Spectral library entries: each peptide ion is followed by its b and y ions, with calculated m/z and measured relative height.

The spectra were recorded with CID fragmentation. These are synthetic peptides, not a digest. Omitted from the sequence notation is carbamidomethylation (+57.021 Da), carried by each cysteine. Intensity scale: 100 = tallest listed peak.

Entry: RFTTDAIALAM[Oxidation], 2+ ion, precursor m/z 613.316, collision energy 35
237.090 58 y(2)
350.174 31 y(3)
403.214 3 b(7)++
421.212 54 y(4)
438.732 18 b(8)++
495.274 40 b(9)++
506.272 2 b(4)
530.793 50 b(10)++
534.296 9 y(5)
605.333 3 y(6)
621.299 4 b(5)
692.336 9 b(6)
720.360 1 y(7)
805.420 74 b(7)
876.457 61 b(8)
989.541 100 b(9)
1060.579 63 b(10)

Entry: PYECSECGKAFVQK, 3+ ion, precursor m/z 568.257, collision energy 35
261.123 11 b(2)
275.171 1 y(2)
374.240 3 y(3)
389.235 2 y(7)++
390.166 6 b(3)
469.250 16 y(8)++
521.308 4 y(4)
533.771 1 y(9)++
550.197 16 b(4)
556.213 28 b(9)++
577.287 3 y(10)++
591.731 2 b(10)++
592.345 10 y(5)
637.229 3 b(5)
657.302 28 y(11)++
665.266 5 b(11)++
720.440 12 y(6)
721.824 100 y(12)++
766.271 5 b(6)
777.462 4 y(7)
778.829 4 b(13)++
803.355 60 y(13)++
926.302 3 b(7)
937.492 3 y(8)
983.323 1 b(8)
1153.567 1 y(10)

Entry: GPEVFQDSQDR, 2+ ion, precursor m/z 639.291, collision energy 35
284.124 18 b(3)
290.146 4 y(2)
310.635 1 y(5)++
374.665 2 y(6)++
383.193 16 b(4)
418.204 5 y(3)
448.199 4 y(7)++
505.237 22 y(4)
530.261 17 b(5)
562.254 5 y(9)++
610.781 10 y(10)++
620.263 52 y(5)
658.320 7 b(6)
748.322 45 y(6)
773.346 16 b(7)
860.378 4 b(8)
895.390 100 y(7)
988.437 3 b(9)
994.459 27 y(8)
1103.464 5 b(10)
1123.501 5 y(9)

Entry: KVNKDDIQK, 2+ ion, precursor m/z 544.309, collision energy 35
228.171 10 b(2)
252.145 3 y(4)++
275.171 6 y(2)
309.658 3 y(5)++
342.214 4 b(3)
388.255 100 y(3)
430.727 34 y(7)++
470.309 44 b(4)
471.256 28 b(8)++
480.261 85 y(8)++
503.282 75 y(4)
585.336 19 b(5)
618.309 43 y(5)
700.362 91 b(6)
746.404 21 y(6)
813.446 29 b(7)
860.447 46 y(7)
941.505 74 b(8)
959.516 74 y(8)

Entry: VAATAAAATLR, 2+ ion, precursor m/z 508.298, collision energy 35
171.113 12 b(2)
175.119 16 y(1)
242.150 9 b(3)
288.203 18 y(2)
337.203 6 y(7)++
343.198 19 b(4)
387.727 6 y(8)++
389.251 37 y(3)
414.235 53 b(5)
423.246 21 y(9)++
458.764 20 y(10)++
460.288 45 y(4)
485.272 36 b(6)
531.325 63 y(5)
556.309 41 b(7)
602.362 100 y(6)
627.346 25 b(8)
673.399 53 y(7)
728.394 9 b(9)
774.447 33 y(8)
841.478 12 b(10)
845.484 47 y(9)
916.521 4 y(10)

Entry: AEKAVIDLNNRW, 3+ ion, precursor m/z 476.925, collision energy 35
201.087 12 b(2)
205.097 9 y(1)
238.124 1 y(3)++
295.146 14 y(4)++
306.689 12 b(6)++
329.182 3 b(3)
351.688 35 y(5)++
361.198 9 y(2)
364.203 27 b(7)++
400.219 14 b(4)
409.201 25 y(6)++
420.745 40 b(8)++
465.743 90 y(7)++
499.287 25 b(5)
515.277 1 y(8)++
534.788 4 b(10)++
550.796 1 y(9)++
589.284 100 y(4)
612.372 60 b(6)
614.844 23 y(10)++
679.365 2 y(11)++
702.368 12 y(5)
727.398 58 b(7)
817.395 13 y(6)
840.483 8 b(8)

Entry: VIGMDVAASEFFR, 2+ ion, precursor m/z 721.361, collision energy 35
213.160 4 b(2)
270.181 8 b(3)
322.187 13 y(2)
401.222 5 b(4)
469.256 26 y(3)
516.249 14 b(5)
521.254 2 y(9)++
586.774 50 y(10)++
598.298 32 y(4)
615.317 39 b(6)
671.827 9 y(12)++
685.330 79 y(5)
686.354 56 b(7)
756.367 74 y(6)
757.391 47 b(8)
827.405 100 y(7)
844.423 10 b(9)
926.473 23 y(8)
973.466 10 b(10)
1041.500 45 y(9)
1120.534 9 b(11)
1172.541 6 y(10)
1229.562 59 y(11)
1267.603 9 b(12)

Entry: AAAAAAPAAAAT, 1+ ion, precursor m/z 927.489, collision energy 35
356.193 3 b(5)
427.230 6 b(6)
501.267 28 y(6)
524.283 9 b(7)
572.304 8 y(7)
595.320 19 b(8)
643.341 4 y(8)
666.357 49 b(9)
714.378 2 y(9)
737.394 73 b(10)
785.415 2 y(10)
808.431 100 b(11)

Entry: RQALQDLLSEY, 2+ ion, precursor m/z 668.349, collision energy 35
285.167 1 b(2)
311.124 8 y(2)
356.204 4 b(3)
398.156 27 y(3)
413.233 7 b(7)++
469.775 46 b(8)++
511.240 15 y(4)
513.291 10 b(9)++
577.812 38 b(10)++
597.347 14 b(5)
624.324 5 y(5)
712.374 8 b(6)
739.351 6 y(6)
825.458 36 b(7)
867.409 5 y(7)
938.542 100 b(8)
980.494 2 y(8)
1025.574 34 b(9)
1154.616 9 b(10)

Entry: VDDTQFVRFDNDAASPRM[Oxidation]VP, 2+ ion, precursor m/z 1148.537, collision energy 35
615.328 4 y(5)
702.360 1 y(6)
762.342 1 b(13)++
844.435 60 y(8)
869.422 1 y(15)++
933.452 1 y(16)++
959.461 5 y(9)
961.474 8 b(8)
967.953 12 b(17)++
983.976 97 y(17)++
1041.471 100 b(18)++
1073.504 50 y(10)
1091.005 24 b(19)++
1099.003 5 y(19)++
1108.542 19 b(9)
1188.531 4 y(11)
1223.569 95 b(10)
1335.600 3 y(12)
1337.612 3 b(11)
1452.639 87 b(12)
1523.676 3 b(13)
1594.713 5 b(14)
1681.745 8 b(15)

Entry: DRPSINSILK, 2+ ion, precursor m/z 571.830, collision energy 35
260.197 6 y(2)
272.135 4 b(2)
373.281 2 y(3)
385.693 4 b(7)++
436.266 3 y(8)++
442.235 1 b(8)++
460.313 1 y(4)
498.777 2 b(9)++
514.317 100 y(9)++
683.347 2 b(6)
687.440 2 y(6)
770.379 6 b(7)
871.525 12 y(8)
883.463 19 b(8)
996.547 17 b(9)

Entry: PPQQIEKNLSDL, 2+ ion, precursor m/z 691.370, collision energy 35
247.129 6 y(2)
323.171 6 b(3)
334.161 4 y(3)
345.195 1 y(6)++
409.716 2 y(7)++
447.245 6 y(4)
451.230 15 b(4)
468.251 9 b(8)++
524.793 26 b(9)++
530.288 1 y(9)++
561.288 29 y(5)
564.314 45 b(5)
568.309 26 b(10)++
594.317 10 y(10)++
625.822 100 b(11)++
642.843 25 y(11)++
818.425 15 y(7)
821.452 32 b(7)
931.509 6 y(8)
935.495 9 b(8)
1048.579 12 b(9)
1059.568 5 y(9)
1135.611 4 b(10)
1187.627 2 y(10)
1284.679 2 y(11)

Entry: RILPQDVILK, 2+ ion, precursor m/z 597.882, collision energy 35
260.197 24 y(2)
270.192 2 b(2)
362.211 9 b(6)++
373.281 11 y(3)
383.277 20 b(3)
411.745 16 b(7)++
468.287 8 b(8)++
472.349 58 y(4)
524.829 4 b(9)++
587.376 2 y(5)
608.388 5 b(5)
723.415 100 b(6)
812.488 12 y(7)
822.483 51 b(7)
925.572 3 y(8)
935.567 81 b(8)
1038.656 4 y(9)
1048.651 44 b(9)